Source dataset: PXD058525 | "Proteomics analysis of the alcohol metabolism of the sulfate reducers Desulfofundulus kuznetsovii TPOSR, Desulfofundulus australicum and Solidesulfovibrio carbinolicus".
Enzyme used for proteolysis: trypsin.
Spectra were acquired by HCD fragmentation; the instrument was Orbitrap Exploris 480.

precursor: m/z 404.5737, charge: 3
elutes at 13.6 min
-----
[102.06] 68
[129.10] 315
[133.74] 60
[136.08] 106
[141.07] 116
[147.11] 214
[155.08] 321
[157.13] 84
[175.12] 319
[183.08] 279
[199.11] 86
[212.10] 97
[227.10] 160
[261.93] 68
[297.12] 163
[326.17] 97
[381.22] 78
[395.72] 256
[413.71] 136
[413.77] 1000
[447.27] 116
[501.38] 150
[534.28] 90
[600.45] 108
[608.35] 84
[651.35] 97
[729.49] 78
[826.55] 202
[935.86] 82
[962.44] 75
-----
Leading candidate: EAGGAPEVILKK
Match confidence: probable
PTMs: none | Calculated monoisotopic mass: 1210.6921 Da | Precursor mass error: +5.9 ppm | Matched intensity: 57% | Backbone bonds with an ion: 5 of 11 | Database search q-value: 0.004 | Order not fixed by the main ion series: E1-A5, I9-K11
Identified fragments:
-----
[102.06] 68 "a1"
[129.10] 315 "y1-H2O"
[133.74] 60 "unknown"
[136.08] 106 "unknown"
[141.07] 116 "unknown"
[147.11] 214 "y1"
[155.08] 321 "unknown"
[157.13] 84 "unknown"
[175.12] 319 "unknown"
[183.08] 279 "b2-H2O"
[199.11] 86 "internal PE-CO"
[212.10] 97 "unknown"
[227.10] 160 "internal PE"
[261.93] 68 "unknown"
[297.12] 163 "b4-H2O"
[326.17] 97 "internal PEV"
[381.22] 78 "unknown"
[395.72] 256 "unknown"
[413.71] 136 "unknown"
[413.77] 1000 "y7++"
[447.27] 116 "unknown"
[501.38] 150 "y4"
[534.28] 90 "unknown"
[600.45] 108 "y5"
[608.35] 84 "unknown"
[651.35] 97 "unknown"
[729.49] 78 "y6"
[826.55] 202 "y7"
[935.86] 82 "unknown"
[962.44] 75 "unknown"
-----